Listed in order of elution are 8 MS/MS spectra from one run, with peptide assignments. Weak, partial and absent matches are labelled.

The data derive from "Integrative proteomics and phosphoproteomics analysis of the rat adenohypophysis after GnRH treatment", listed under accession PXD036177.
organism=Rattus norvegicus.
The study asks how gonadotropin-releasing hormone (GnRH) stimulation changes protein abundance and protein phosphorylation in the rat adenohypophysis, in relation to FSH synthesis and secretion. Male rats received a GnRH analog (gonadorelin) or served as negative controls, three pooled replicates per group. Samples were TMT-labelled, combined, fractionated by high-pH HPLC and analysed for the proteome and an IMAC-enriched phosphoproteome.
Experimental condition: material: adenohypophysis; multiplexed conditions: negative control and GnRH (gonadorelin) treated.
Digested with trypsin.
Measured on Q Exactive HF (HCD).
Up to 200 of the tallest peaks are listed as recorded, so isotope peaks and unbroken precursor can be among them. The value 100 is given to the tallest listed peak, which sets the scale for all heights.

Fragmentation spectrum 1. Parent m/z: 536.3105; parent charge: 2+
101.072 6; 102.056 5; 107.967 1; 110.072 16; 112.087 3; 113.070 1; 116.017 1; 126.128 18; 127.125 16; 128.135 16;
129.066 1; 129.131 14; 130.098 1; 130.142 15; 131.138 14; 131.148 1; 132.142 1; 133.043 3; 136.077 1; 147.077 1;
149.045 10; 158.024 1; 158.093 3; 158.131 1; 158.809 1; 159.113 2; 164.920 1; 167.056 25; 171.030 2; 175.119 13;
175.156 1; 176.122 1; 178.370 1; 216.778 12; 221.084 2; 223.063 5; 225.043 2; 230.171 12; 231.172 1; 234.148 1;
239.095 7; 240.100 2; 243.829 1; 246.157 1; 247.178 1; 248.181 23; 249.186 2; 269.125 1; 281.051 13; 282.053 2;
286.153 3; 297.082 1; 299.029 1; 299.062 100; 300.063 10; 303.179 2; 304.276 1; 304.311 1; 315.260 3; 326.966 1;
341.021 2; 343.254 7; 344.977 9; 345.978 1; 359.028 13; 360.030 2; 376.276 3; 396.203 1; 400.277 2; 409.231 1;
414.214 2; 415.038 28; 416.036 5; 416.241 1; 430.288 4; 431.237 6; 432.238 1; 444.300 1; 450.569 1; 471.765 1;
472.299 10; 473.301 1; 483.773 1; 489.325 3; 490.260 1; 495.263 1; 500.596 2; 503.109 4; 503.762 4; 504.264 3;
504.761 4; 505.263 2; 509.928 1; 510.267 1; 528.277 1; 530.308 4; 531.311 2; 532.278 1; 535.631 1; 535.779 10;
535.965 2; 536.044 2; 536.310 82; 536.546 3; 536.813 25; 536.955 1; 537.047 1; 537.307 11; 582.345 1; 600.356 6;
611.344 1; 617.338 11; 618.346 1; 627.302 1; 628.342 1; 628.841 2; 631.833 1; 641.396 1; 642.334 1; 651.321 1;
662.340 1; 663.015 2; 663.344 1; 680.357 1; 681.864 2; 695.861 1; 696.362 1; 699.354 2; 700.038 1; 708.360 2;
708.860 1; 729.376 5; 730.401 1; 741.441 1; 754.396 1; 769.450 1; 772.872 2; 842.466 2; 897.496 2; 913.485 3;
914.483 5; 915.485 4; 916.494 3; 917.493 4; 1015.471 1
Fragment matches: 175.119: y1 +R, 303.179: y2 +Q, 431.237: y3 +Q, 642.334: y5 +PN, 729.376: y6 +S, 343.254: b1 +(tmt)-L, 430.288: b2 +S, 769.450: b5 +PNQ, 897.496: b6 +Q, 158.093: y1-NH3, 286.153: y2-NH3, 414.214: y3-NH3, 315.260: a1, 536.310: precursor 2+, 101.072: immonium Q, 112.087: immonium R-NH3, 230.171: cleaved tag, 126.128: reporter ion, 127.125: reporter ion, 128.135: reporter ion, 129.131: reporter ion, 130.142: reporter ion, 131.138: reporter ion, 131.148: reporter ion, 132.142: reporter ion iso1, 176.122: y1 iso1, 231.172: cleaved tag iso1, 432.238: y3 iso1, 536.813: precursor 2+ iso1
Call: (tmt)-LSPNQQR
Estimated probability: 90%

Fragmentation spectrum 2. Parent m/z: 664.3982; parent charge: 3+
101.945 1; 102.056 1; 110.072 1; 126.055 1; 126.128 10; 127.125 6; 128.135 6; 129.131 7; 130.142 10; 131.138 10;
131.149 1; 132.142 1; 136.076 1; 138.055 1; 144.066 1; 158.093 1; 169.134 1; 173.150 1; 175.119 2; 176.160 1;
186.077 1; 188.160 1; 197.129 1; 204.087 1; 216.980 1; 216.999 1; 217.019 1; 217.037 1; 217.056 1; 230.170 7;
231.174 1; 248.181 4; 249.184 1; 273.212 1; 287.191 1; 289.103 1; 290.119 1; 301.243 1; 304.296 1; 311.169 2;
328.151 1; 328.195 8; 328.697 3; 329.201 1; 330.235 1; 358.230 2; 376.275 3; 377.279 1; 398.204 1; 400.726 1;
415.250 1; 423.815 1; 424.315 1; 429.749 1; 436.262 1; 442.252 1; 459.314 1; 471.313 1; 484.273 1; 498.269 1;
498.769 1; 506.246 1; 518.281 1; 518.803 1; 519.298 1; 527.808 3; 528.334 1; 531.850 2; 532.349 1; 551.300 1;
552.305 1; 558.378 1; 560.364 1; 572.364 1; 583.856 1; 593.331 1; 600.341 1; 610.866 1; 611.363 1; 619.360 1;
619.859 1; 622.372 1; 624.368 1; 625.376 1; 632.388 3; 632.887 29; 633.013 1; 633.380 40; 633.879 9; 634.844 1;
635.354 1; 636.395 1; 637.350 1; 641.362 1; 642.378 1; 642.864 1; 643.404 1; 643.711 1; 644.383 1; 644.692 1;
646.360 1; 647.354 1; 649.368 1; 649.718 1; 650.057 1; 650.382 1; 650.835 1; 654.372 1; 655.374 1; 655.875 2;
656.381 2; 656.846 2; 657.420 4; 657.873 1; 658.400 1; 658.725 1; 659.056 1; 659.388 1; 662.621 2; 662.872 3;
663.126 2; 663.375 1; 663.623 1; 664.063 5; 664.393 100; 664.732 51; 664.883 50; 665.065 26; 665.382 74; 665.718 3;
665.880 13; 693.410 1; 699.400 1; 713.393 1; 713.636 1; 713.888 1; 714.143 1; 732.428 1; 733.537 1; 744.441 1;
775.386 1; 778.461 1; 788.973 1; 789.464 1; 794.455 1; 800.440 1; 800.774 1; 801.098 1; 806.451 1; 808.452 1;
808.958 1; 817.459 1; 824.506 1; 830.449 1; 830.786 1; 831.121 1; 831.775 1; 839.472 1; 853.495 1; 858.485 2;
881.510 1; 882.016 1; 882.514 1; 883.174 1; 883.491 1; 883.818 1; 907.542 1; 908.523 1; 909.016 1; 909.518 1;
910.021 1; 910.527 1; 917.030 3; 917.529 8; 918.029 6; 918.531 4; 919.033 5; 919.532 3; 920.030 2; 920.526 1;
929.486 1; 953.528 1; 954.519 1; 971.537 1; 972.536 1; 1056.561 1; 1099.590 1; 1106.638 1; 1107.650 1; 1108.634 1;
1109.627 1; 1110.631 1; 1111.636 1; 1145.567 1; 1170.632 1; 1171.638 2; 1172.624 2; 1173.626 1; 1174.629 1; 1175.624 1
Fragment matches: 376.275: y1 +K(tmt), 733.537: y2 +K(tmt), 423.815: y3 2+ +L, 531.850: y5 2+ +SE, 732.428: y9 2+, 788.973: y10 2+ +I, 287.191: b1 +(tmt)-G, 415.250: b2 +Q, 528.334: b3 +I, 699.400: b5 +GN, 800.440: b6 +T, 929.486: b7 +E, 1145.567: b9 +SE, 808.452: b11 2+ +LK(tmt), 658.400: precursor-H2O 3+, 658.725: precursor-NH3 3+, 664.393: precursor 3+, 102.056: immonium E, 230.170: cleaved tag, 126.128: reporter ion, 127.125: reporter ion, 128.135: reporter ion, 129.131: reporter ion, 130.142: reporter ion, 131.138: reporter ion, 131.149: reporter ion, 132.142: reporter ion iso1, 231.174: cleaved tag iso1, 377.279: y1 iso1, 424.315: y3 2+ iso1, 532.349: y5 2+ iso1, 659.056: precursor-NH3 3+ iso1, 659.388: precursor-NH3 3+ iso2, 664.732: precursor 3+ iso1, 665.065: precursor 3+ iso2, 808.958: b11 2+ iso1
Call: (tmt)-GQIGNTESELK(tmt)K(tmt)
Estimated probability: 90%

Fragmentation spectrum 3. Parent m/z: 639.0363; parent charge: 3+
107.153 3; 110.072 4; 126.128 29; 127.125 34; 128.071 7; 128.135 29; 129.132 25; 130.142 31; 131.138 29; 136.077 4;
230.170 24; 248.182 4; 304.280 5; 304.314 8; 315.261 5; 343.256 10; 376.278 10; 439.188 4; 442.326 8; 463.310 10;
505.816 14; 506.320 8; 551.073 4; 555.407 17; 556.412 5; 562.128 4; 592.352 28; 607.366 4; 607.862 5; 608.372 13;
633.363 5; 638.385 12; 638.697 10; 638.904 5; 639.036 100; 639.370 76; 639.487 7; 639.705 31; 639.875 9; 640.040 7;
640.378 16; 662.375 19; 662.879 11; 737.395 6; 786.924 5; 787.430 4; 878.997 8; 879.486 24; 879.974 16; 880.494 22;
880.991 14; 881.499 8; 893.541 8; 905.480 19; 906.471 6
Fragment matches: 376.278: y1 +K(tmt), 463.310: y2 +S, 592.352: y3 +E, 905.480: y6 +PTD, 737.395: y11 2+, 786.924: y12 2+ +V, 343.256: b1 +(tmt)-L, 442.326: b2 +V, 555.407: b3 +I, 505.816: b7 2+, 662.375: b10 2+ +PTD, 315.261: a1, 633.363: precursor-NH3 3+, 639.036: precursor 3+, 230.170: cleaved tag, 126.128: reporter ion, 127.125: reporter ion, 128.135: reporter ion, 129.132: reporter ion, 130.142: reporter ion, 131.138: reporter ion, 506.320: b7 2+ iso1, 556.412: b3 iso1, 639.370: precursor 3+ iso1, 639.705: precursor 3+ iso2, 640.040: precursor 3+ iso3, 662.879: b10 2+ iso1, 787.430: y12 2+ iso1
Call: (tmt)-LVIPSRDPTDESK(tmt)
Estimated probability: 99%

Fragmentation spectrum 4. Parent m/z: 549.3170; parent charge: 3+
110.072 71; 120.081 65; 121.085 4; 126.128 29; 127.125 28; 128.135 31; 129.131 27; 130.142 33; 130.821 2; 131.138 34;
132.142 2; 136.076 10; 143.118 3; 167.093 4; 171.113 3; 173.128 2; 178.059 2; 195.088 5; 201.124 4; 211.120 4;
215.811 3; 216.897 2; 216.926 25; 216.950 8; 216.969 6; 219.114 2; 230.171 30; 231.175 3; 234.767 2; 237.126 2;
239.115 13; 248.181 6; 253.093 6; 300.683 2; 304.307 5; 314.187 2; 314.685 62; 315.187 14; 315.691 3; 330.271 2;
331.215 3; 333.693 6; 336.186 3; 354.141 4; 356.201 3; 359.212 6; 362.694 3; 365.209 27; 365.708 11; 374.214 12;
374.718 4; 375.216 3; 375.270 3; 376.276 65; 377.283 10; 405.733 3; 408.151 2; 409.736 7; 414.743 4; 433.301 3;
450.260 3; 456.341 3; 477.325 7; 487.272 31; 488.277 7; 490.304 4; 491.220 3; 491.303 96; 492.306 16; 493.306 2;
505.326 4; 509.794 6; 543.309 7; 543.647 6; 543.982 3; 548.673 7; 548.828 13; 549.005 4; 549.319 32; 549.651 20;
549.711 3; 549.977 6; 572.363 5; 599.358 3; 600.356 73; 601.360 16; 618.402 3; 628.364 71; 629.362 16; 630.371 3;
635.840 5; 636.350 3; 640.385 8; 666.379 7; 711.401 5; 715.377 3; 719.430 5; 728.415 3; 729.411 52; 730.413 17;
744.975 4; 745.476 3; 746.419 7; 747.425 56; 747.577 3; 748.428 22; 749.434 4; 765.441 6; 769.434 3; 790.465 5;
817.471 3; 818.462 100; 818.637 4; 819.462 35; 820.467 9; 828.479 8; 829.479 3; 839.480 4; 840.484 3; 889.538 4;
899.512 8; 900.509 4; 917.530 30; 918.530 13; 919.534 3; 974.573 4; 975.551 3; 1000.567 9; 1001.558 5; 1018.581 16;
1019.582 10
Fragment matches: 376.276: y1 +K(tmt), 491.303: y2 +D, 628.364: y3 +H, 314.685: y3 2+, 729.411: y4 +T, 365.209: y4 2+, 828.479: y5 +V, 414.743: y5 2+, 899.512: y6 +A, 450.260: y6 2+, 359.212: b1 +(tmt)-E, 487.272: b2 +Q, 600.356: b3 +L, 747.425: b4 +F, 818.462: b5 +A, 917.530: b6 +V, 1018.581: b7 +T, 635.840: b9 2+ +HD, 711.401: y4-H2O, 356.201: y4-H2O 2+, 405.733: y5-H2O 2+, 1000.567: b7-H2O, 1001.558: b7-NH3, 331.215: a1, 572.363: a3, 719.430: a4, 790.465: a5, 889.538: a6, 543.309: precursor-H2O 3+, 549.319: precursor 3+, 143.118: AV-CO internal, 171.113: AV internal, 173.128: VT-CO internal, 201.124: VT internal, 211.120: TH-CO internal, 219.114: FA internal, 239.115: TH internal, 253.093: HD internal, 354.141: THD internal, 110.072: immonium H, 120.081: immonium F, 230.171: cleaved tag, 126.128: reporter ion, 127.125: reporter ion, 128.135: reporter ion, 129.131: reporter ion, 130.142: reporter ion, 131.138: reporter ion, 121.085: immonium F iso1, 132.142: reporter ion iso1, 231.175: cleaved tag iso1, 315.187: y3 2+ iso1, 315.691: y3 2+ iso2, 365.708: y4 2+ iso1, 377.283: y1 iso1, 488.277: b2 iso1, 492.306: y2 iso1, 493.306: y2 iso2, 543.647: precursor-H2O 3+ iso1, 543.982: precursor-H2O 3+ iso2, 549.651: precursor 3+ iso1, 601.360: b3 iso1, 629.362: y3 iso1, 630.371: y3 iso2, 730.413: y4 iso1, 748.428: b4 iso1, 749.434: b4 iso2, 819.462: b5 iso1, 820.467: b5 iso2, 829.479: y5 iso1, 900.509: y6 iso1, 918.530: b6 iso1, 919.534: b6 iso2, 1019.582: b7 iso1
Call: (tmt)-EQLFAVTHDK(tmt)
Estimated probability: 99%

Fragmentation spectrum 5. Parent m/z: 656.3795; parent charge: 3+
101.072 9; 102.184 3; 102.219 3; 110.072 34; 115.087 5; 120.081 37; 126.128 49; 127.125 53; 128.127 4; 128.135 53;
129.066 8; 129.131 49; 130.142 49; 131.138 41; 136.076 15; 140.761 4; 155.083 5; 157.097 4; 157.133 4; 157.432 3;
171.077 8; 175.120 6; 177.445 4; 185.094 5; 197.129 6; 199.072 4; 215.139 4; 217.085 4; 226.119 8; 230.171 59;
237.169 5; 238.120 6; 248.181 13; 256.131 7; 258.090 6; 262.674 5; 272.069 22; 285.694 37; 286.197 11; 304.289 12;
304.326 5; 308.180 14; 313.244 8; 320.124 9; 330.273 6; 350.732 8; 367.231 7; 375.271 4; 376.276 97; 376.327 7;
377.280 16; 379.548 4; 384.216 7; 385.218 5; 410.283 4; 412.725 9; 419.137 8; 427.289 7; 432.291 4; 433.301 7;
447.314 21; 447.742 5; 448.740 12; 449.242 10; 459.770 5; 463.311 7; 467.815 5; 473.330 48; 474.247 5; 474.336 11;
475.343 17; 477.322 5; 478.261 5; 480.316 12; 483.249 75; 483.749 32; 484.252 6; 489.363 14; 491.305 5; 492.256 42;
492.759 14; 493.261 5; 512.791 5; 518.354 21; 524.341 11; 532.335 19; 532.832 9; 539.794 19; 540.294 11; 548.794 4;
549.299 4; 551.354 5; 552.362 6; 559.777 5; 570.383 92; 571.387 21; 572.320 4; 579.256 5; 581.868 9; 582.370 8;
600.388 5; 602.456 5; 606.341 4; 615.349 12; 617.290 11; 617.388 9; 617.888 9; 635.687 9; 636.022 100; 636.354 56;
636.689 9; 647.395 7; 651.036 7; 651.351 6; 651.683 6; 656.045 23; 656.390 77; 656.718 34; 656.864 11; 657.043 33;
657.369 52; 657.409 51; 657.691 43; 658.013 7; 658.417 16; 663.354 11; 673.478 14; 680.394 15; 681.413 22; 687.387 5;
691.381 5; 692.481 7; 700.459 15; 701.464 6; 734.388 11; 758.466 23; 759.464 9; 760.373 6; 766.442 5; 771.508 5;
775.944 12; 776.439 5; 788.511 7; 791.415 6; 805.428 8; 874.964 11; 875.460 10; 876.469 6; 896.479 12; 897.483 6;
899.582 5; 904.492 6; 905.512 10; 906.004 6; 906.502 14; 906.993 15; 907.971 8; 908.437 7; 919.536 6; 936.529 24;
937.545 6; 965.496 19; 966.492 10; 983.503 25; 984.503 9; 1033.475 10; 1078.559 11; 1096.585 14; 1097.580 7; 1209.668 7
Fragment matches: 376.276: y1 +K(tmt), 473.330: y2 +P, 237.169: y2 2+, 570.383: y3 +P, 285.694: y3 2+, 758.466: y5 +TS, 367.231: b1 +(tmt)-H, 480.316: b2 +L, 551.354: b3 +A, 680.394: b4 +E, 384.216: b5 2+ +S, 896.479: b6 +E, 448.740: b6 2+, 983.503: b7 +S, 492.256: b7 2+, 1096.585: b8 +L, 548.794: b8 2+, 1209.668: b9 +L, 965.496: b7-H2O, 483.249: b7-H2O 2+, 539.794: b8-H2O 2+, 157.097: SP-CO internal, 185.094: SP internal, 197.129: LT-H2O internal, 199.072: ES-H2O internal, 215.139: LT internal, 217.085: ES internal, 110.072: immonium H, 230.171: cleaved tag, 126.128: reporter ion, 127.125: reporter ion, 128.127: reporter ion, 128.135: reporter ion, 129.131: reporter ion, 130.142: reporter ion, 131.138: reporter ion, 286.197: y3 2+ iso1, 377.280: y1 iso1, 449.242: b6 2+ iso1, 474.336: y2 iso1, 483.749: b7-H2O 2+ iso1, 484.252: b7-H2O 2+ iso2, 492.759: b7 2+ iso1, 493.261: b7 2+ iso2, 540.294: b8-H2O 2+ iso1, 549.299: b8 2+ iso1, 571.387: y3 iso1, 759.464: y5 iso1, 897.483: b6 iso1, 966.492: b7-H2O iso1, 984.503: b7 iso1, 1097.580: b8 iso1
Call: (tmt)-HLAESESLLTSPPK(tmt)
Estimated probability: 99%

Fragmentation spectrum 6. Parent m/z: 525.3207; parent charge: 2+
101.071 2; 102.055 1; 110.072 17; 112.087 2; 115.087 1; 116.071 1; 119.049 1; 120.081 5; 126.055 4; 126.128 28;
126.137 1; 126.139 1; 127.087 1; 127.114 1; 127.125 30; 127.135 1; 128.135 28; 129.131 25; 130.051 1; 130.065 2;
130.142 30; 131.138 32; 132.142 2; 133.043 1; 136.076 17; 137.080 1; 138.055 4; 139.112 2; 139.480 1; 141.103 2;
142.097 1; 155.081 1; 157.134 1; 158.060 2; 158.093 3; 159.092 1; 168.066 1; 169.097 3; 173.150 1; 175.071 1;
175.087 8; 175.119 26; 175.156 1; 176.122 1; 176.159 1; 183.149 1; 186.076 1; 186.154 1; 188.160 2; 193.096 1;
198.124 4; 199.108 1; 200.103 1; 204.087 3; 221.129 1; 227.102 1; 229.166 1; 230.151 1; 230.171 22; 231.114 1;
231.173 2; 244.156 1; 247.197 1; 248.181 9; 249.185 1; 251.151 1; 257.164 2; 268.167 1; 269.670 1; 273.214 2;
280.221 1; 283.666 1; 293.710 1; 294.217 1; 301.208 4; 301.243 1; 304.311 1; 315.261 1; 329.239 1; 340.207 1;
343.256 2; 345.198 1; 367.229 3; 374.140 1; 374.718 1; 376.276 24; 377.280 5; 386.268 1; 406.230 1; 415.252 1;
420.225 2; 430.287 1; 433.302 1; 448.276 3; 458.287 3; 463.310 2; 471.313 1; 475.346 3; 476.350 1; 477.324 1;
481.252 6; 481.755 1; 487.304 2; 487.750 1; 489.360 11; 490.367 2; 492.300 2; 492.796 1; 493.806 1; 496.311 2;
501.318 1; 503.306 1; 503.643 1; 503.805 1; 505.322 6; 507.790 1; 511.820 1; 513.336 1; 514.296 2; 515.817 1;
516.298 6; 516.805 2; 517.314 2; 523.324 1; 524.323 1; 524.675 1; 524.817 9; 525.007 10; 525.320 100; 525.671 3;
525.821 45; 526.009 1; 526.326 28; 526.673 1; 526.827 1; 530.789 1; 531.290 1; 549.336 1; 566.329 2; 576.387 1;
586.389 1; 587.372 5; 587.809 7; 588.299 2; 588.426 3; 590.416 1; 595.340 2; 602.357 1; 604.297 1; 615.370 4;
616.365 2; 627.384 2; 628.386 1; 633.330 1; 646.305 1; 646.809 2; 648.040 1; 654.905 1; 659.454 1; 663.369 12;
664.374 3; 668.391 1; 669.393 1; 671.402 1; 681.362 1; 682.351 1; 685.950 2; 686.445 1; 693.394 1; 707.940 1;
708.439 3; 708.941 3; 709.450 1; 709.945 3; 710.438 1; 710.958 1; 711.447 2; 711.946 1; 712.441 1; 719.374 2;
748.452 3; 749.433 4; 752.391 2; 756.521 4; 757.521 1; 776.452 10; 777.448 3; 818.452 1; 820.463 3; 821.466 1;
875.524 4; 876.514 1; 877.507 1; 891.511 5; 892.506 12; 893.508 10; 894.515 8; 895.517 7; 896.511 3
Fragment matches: 175.119: y1 +R, 501.318: y4 +NLV, 602.357: y5 +T, 749.433: y6 +F, 301.208: b1 +(tmt)-A, 448.276: b2 +F, 663.369: b4 +TN, 776.452: b5 +L, 875.524: b6 +V, 158.093: y1-NH3, 257.164: y2-NH3, 273.214: a1, 525.320: precursor 2+, 112.087: immonium R-NH3, 120.081: immonium F, 230.171: cleaved tag, 126.128: reporter ion, 126.137: reporter ion, 127.125: reporter ion, 127.135: reporter ion, 128.135: reporter ion, 129.131: reporter ion, 130.142: reporter ion, 131.138: reporter ion, 132.142: reporter ion iso1, 176.122: y1 iso1, 231.173: cleaved tag iso1, 525.821: precursor 2+ iso1, 526.326: precursor 2+ iso2, 526.827: precursor 2+ iso3, 664.374: b4 iso1, 777.448: b5 iso1
Call: (tmt)-AFTNLVR
Estimated probability: 95%

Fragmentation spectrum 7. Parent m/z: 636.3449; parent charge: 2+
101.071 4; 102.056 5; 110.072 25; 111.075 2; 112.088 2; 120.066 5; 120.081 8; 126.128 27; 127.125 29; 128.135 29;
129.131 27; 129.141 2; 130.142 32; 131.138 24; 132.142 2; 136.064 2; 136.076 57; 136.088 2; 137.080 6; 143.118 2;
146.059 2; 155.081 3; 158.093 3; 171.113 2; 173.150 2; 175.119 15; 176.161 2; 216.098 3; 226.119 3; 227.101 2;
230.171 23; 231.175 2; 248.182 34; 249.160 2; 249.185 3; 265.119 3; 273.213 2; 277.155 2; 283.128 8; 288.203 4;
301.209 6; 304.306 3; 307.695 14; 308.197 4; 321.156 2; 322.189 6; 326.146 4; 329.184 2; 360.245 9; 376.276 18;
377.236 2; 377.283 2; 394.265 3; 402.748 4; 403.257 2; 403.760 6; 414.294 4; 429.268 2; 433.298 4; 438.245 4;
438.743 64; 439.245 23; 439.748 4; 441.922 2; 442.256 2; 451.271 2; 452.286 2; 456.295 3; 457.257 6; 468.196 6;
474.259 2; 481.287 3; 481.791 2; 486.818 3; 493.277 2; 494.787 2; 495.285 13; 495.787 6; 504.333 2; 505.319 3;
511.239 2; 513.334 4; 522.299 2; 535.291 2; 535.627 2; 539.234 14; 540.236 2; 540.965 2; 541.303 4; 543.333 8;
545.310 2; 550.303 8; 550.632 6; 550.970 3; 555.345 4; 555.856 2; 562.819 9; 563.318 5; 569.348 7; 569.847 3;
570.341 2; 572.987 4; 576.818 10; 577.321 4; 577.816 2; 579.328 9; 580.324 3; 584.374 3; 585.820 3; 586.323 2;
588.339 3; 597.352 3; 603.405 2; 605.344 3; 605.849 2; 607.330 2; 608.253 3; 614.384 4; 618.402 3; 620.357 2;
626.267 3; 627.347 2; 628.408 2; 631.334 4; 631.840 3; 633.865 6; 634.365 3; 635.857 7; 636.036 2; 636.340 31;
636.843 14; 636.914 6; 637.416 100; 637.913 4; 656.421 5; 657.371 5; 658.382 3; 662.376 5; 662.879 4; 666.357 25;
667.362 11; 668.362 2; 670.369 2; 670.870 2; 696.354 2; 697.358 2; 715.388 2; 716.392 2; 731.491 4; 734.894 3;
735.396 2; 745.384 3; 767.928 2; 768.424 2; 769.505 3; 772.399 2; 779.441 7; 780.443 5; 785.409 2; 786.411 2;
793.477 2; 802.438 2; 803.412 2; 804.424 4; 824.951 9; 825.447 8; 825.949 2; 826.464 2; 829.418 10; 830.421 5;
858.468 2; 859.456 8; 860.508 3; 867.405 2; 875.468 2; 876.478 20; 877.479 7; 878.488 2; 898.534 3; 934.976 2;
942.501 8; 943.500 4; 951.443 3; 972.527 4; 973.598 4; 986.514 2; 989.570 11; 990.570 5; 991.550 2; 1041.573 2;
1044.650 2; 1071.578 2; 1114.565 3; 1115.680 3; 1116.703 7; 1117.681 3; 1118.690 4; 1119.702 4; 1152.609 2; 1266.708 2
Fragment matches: 120.066: y1 +T, 283.128: y2 +Y, 511.239: y4 +DL, 614.384: b3 +(tmt)-RID, 876.478: b5 +FD, 438.743: b5 2+, 989.570: b6 +L, 495.285: b6 2+, 576.818: b7 2+ +Y, 102.056: y1-H2O, 265.119: y2-H2O, 597.352: b3-NH3, 858.468: b5-H2O, 859.456: b5-NH3, 972.527: b6-NH3, 627.347: precursor-H2O 2+, 112.088: immonium R-NH3, 120.081: immonium F, 136.076: immonium Y, 230.171: cleaved tag, 126.128: reporter ion, 127.125: reporter ion, 128.135: reporter ion, 129.131: reporter ion, 129.141: reporter ion, 130.142: reporter ion, 131.138: reporter ion, 132.142: reporter ion iso1, 137.080: immonium Y iso1, 231.175: cleaved tag iso1, 439.245: b5 2+ iso1, 439.748: b5 2+ iso2, 495.787: b6 2+ iso1, 577.321: b7 2+ iso1, 877.479: b5 iso1, 878.488: b5 iso2, 990.570: b6 iso1
Call: (tmt)-RIDFDLYT
Estimated probability: 80%

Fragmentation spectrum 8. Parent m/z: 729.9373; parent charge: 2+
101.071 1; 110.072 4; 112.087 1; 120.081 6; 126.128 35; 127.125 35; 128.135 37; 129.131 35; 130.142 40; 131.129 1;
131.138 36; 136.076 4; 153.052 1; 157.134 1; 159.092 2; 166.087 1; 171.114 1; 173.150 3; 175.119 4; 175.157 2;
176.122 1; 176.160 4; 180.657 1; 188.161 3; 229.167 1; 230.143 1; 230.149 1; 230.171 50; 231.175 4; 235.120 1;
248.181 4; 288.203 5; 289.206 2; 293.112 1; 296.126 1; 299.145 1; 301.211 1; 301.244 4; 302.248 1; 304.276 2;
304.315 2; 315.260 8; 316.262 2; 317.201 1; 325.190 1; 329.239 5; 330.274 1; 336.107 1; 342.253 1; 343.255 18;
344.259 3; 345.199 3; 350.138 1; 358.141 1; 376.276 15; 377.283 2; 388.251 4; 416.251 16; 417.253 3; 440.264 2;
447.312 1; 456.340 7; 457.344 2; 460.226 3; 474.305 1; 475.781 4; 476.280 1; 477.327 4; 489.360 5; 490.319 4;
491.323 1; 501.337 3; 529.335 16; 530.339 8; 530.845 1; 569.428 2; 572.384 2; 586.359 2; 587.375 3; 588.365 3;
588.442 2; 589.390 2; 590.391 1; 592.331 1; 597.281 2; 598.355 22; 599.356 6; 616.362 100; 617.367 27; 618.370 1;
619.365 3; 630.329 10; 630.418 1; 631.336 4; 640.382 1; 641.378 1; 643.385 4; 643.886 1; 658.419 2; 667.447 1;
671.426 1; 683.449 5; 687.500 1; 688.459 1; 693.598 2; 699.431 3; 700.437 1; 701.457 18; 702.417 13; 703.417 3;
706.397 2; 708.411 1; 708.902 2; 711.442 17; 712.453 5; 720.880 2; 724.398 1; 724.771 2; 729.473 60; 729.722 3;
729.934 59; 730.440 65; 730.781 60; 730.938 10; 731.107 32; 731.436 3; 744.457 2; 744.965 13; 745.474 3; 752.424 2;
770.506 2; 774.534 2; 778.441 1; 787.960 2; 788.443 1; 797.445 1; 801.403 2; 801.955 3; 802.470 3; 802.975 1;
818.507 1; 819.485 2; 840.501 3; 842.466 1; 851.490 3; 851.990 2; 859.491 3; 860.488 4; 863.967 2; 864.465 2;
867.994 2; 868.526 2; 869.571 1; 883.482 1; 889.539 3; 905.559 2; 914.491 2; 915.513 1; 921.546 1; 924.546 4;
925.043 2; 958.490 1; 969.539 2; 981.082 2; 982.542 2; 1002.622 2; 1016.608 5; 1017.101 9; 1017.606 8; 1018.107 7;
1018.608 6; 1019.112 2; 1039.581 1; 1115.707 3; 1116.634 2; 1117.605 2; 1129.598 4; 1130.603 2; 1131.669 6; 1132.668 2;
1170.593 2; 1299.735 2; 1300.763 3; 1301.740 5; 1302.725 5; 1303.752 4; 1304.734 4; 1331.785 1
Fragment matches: 376.276: y1 +K(tmt), 477.327: y2 +T, 640.382: y3 +Y, 840.501: y5 +SL, 969.539: y6 +E, 1116.634: y7 +F, 343.255: b1 +(tmt)-L, 490.319: b2 +F, 619.365: b3 +E, 706.397: b4 +S, 819.485: b5 +L, 982.542: b6 +Y, 315.260: a1, 729.934: precursor 2+, 120.081: immonium F, 136.076: immonium Y, 230.171: cleaved tag, 126.128: reporter ion, 127.125: reporter ion, 128.135: reporter ion, 129.131: reporter ion, 130.142: reporter ion, 131.138: reporter ion, 231.175: cleaved tag iso1, 316.262: a1 iso1, 344.259: b1 iso1, 377.283: y1 iso1, 491.323: b2 iso1, 730.440: precursor 2+ iso1, 730.938: precursor 2+ iso2, 731.436: precursor 2+ iso3
Call: (tmt)-LFESLYTK(tmt)
Estimated probability: 90%
Probable co-eluting peptide: (tmt)-ILMDK(tmt)PEMSVVLK(tmt), 3+, precursor 730.78. Ions: 456.340: b2, 489.360: y2, 587.375: b3, 687.500: y4, 774.534: y5, 1131.669: y8